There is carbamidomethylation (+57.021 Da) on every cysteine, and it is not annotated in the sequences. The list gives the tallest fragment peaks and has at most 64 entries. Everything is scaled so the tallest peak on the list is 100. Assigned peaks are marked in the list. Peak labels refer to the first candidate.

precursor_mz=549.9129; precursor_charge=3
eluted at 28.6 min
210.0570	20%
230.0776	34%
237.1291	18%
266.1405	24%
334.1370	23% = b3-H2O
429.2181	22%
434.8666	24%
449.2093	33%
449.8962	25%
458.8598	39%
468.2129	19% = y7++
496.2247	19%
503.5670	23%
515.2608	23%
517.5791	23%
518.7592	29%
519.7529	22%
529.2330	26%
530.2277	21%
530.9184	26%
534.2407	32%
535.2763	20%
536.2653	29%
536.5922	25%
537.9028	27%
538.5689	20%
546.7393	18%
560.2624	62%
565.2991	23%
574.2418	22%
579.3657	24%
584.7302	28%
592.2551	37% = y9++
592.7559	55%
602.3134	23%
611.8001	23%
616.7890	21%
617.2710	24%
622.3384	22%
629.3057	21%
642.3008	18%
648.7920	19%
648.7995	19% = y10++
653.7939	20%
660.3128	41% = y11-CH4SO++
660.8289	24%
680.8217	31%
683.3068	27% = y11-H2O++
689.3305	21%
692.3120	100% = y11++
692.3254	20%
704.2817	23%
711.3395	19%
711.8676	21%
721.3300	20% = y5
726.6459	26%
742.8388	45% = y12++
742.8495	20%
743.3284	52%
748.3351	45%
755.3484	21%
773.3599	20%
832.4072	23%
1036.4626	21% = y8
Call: YTSIM[Oxidation]TDVEH[Oxidation]YTR - likely, 70%
Precursor neutral mass: 1646.717 Da

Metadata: Sample: Candidatus Lokiarchaeum ossiferum. Sample conditions: material: formaldehyde-crosslinked cell lysate; treatment: anti-Lokiactin antibody pull-down; extract: immunoprecipitation, on-bead digest. For digestion, trypsin was used. The instrument used was timsTOF HT.